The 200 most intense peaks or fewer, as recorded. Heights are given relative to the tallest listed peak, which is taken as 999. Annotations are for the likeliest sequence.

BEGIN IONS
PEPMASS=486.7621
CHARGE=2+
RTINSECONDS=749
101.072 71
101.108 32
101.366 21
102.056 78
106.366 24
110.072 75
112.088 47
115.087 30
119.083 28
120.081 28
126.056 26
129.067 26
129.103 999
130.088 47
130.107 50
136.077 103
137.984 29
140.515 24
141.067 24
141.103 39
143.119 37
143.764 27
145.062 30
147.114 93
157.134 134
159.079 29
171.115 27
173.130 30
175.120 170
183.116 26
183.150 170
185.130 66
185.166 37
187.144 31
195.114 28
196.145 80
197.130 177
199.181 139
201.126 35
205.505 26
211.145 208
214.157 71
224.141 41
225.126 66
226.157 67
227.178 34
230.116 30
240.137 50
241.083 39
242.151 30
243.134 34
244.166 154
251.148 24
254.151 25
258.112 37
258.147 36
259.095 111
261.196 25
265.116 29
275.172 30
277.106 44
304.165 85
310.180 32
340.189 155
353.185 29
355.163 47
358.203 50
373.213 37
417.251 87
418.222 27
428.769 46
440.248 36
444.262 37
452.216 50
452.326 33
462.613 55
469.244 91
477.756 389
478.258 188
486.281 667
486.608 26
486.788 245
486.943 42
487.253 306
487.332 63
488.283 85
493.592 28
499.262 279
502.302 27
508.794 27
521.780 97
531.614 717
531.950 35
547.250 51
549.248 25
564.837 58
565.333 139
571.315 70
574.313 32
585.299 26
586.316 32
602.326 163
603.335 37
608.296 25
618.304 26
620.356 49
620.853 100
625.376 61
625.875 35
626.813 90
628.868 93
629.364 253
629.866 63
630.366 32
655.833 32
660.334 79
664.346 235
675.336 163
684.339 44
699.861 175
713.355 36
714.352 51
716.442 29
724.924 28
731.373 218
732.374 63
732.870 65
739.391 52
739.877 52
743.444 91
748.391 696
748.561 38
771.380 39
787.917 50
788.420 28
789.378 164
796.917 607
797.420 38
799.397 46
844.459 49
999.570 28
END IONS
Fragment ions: a1 at 101.07; imm(E) at 102.06; imm(R-NH3) at 112.09; y1 at 175.12; a2 at 214.16; b2-H2O at 224.14; b2-NH3 at 225.13; b2 at 242.15; y2 at 304.17; b3-H2O at 353.19; y3 at 417.25; precursor-H2O^2+ at 477.76; precursor-H2O^2+ M+1 at 478.26; y5-NH3 at 585.30; y5 at 602.33; y5 M+1 at 603.34; y6-H2O at 713.36; y6-NH3 at 714.35; y6 at 731.37; y6 M+1 at 732.37; y7 at 844.46
Best hit: QLENALER
Certainty: good
Chemical formula: C40H69N13O15; Calculated mass: 971.5036 Da; Cleavages seen: 6 of 7; From protein: HTH-type transcriptional regulatory protein TyrR (DEACI_2476, A0A8S0Y3K2); Protein's organism: Acididesulfobacillus acetoxydans

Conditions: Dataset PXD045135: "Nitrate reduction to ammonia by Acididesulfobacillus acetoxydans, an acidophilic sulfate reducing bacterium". Sampled organism(s): Acididesulfobacillus acetoxydans. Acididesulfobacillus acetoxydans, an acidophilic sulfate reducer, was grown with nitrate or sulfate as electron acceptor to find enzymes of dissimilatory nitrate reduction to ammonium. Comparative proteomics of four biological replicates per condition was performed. Sample details: strain: DSM 29876; material: cells; medium: anoxic basal medium with glycerol and yeast extract; time: mid-exponential phase; treatment: nitrate as electron acceptor (20 mM nitrate). Peptides were produced with trypsin as the protease. Setup: Orbitrap Exploris 480, HCD.